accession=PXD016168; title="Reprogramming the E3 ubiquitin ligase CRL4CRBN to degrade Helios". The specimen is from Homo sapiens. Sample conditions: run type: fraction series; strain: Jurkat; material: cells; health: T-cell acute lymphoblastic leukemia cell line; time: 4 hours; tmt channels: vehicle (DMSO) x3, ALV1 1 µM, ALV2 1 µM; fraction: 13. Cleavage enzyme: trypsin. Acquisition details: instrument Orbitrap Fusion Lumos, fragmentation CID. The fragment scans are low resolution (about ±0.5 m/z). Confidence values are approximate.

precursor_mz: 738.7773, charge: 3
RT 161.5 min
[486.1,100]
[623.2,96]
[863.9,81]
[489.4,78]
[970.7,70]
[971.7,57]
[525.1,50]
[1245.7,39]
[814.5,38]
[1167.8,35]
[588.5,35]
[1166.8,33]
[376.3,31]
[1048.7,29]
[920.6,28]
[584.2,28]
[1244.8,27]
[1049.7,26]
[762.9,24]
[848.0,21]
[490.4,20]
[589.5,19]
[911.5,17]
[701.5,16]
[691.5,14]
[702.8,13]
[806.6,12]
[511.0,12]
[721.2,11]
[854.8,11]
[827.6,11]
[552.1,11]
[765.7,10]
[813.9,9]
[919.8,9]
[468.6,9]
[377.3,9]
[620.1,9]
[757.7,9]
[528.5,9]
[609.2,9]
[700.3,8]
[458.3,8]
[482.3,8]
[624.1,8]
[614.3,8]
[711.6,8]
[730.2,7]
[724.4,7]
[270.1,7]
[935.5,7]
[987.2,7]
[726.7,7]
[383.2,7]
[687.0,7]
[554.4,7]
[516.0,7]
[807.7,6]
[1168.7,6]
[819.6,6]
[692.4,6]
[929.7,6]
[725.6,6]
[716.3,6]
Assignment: IEDYGLK(+229.16)PVPGDLVLK(+229.16) (prob. 99%)
Backbone bonds with an ion: 10 of 15
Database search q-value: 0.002
Protein's organism: Homo sapiens
Precursor neutral mass: 2213.310 Da
Labelled peaks: 486.1 -> y7^2; 623.2 -> b9^2; 863.9 -> b14^2; 489.4 -> y2; 970.7 -> y7; 525.1 -> b7^2; 588.5 -> y3; 1166.8 -> y9; 376.3 -> y1; 1048.7 -> b7; 584.2 -> y9^2; 1244.8 -> b9; 762.9 -> y10^2; 848.0 -> y12^2; 490.4 -> y2 iso1; 701.5 -> y4; 813.9 -> b13^2; 377.3 -> y1 iso1; 620.1 -> y13^3; 757.7 -> b12^2; 700.3 -> b11^2